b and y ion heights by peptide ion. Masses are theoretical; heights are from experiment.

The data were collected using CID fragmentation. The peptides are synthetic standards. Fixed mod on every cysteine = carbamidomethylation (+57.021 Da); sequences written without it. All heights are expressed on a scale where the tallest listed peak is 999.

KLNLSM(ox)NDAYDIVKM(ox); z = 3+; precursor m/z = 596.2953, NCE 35
197.112	11	y_3^2
235.160	11	b_4^2
242.186	28	b_2
294.148	273	y_2
311.167	33	y_5^2
352.194	17	b_6^2
356.229	37	b_3
392.699	848	y_6^2
393.217	848	y_3
409.215	15	b_7^2
428.218	61	y_7^2
466.729	351	b_8^2
469.313	268	b_4
485.731	51	y_8^2
502.247	611	b_9^2
506.301	380	y_4
542.753	39	y_9^2
556.345	54	b_5
583.779	661	b_10^2
621.328	999	y_5
641.293	632	b_11^2
659.786	104	y_11^2
697.835	699	b_12^2
703.381	51	b_6
716.328	18	y_12^2
747.369	826	b_13^2
773.350	172	y_13^2
784.391	700	y_6
811.416	856	b_14^2
817.424	25	b_7
829.892	92	y_14^2
855.428	177	y_7
932.451	90	b_8
970.455	17	y_8
1003.488	338	b_9
1084.498	7	y_9
1166.551	21	b_10
1231.533	6	y_10
1281.578	42	b_11
1394.662	19	b_12
1493.730	55	b_13

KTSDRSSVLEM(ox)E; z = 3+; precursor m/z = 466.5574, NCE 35
148.060	117	y_1
159.095	1	b_3^2
216.608	1	b_4^2
230.150	2	b_2
294.659	3	b_5^2
295.096	164	y_2
317.182	1	b_3
338.175	6	b_6^2
381.691	13	b_7^2
424.138	72	y_3
431.225	172	b_8^2
483.732	6	y_8^2
487.767	310	b_9^2
537.222	34	y_4
541.245	3	y_9^2
552.288	599	b_10^2
584.761	14	y_10^2
588.310	4	b_5
625.806	999	b_11^2
635.285	53	y_11^2
636.291	7	y_5
675.342	1	b_6
723.323	3	y_6
762.374	2	b_7
810.355	1	y_7
861.442	2	b_8
966.456	1	y_8
974.527	1	b_9
1103.569	1	b_10

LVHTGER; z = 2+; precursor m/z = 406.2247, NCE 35
175.119	66	y_1
213.160	70	b_2
226.137	16	b_4^2
300.148	999	y_5^2
304.162	29	y_2
349.683	160	y_6^2
350.219	162	b_3
361.183	86	y_3
451.266	51	b_4
462.231	225	y_4
508.288	51	b_5
599.290	273	y_5
637.330	40	b_6
698.358	20	y_6

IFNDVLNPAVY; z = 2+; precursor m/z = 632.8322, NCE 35
182.081	91	y_1
261.160	8	b_2
281.150	82	y_2
352.187	14	y_3
375.203	14	b_3
449.239	746	y_4
490.230	21	b_4
563.282	940	y_5
589.298	314	b_5
676.366	253	y_6
702.382	909	b_6
775.435	28	y_7
816.425	628	b_7
890.462	32	y_8
913.478	4	b_8
984.515	395	b_9
1004.505	5	y_9
1083.583	999	b_10
1151.573	10	y_10

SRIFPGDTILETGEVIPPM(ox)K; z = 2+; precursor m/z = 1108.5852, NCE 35
357.224	4	b_3
391.201	42	y_3
488.254	347	y_4
504.293	40	b_4
558.784	3	y_10^2
601.338	43	y_5
601.346	43	b_5
615.326	10	y_11^2
615.330	10	b_11^2
658.367	8	b_6
671.868	9	y_12^2
694.364	11	b_13^2
700.406	24	y_6
722.392	28	y_13^2
773.394	326	b_7
779.905	12	y_14^2
808.416	20	y_15^2
808.420	20	b_15^2
864.962	21	b_16^2
874.442	16	b_8
886.470	51	y_8
913.488	9	b_17^2
962.015	45	b_18^2
987.019	26	y_18^2
987.518	310	y_9
987.526	310	b_9
1035.532	38	b_19^2
1065.069	70	y_19^2
1100.610	123	b_10
1116.561	8	y_10
1229.645	143	y_11
1229.652	143	b_11
1330.700	6	b_12
1342.729	12	y_12
1387.722	23	b_13
1443.776	149	y_13
1516.764	66	b_14
1558.803	7	y_14
1615.825	85	y_15
1615.833	85	b_15
1712.878	31	y_16
1728.917	999	b_16
1825.969	13	b_17
1973.030	3	y_18

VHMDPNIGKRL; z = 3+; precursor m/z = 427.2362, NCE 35
132.102	13	y_1
237.135	277	b_2
237.163	277	y_4^2
242.105	2	b_4^2
288.203	14	y_2
290.631	1	b_5^2
293.705	25	y_5^2
347.652	19	b_6^2
350.727	10	y_6^2
368.175	32	b_3
399.253	999	y_7^2
404.195	21	b_7^2
456.767	60	y_8^2
473.319	137	y_4
483.202	373	b_4
496.753	4	b_9^2
522.287	819	y_9^2
574.803	6	b_10^2
580.255	9	b_5
586.404	32	y_5
590.816	25	y_10^2
694.298	55	b_6
700.446	4	y_6
797.499	10	y_7
807.382	2	b_7
864.403	1	b_8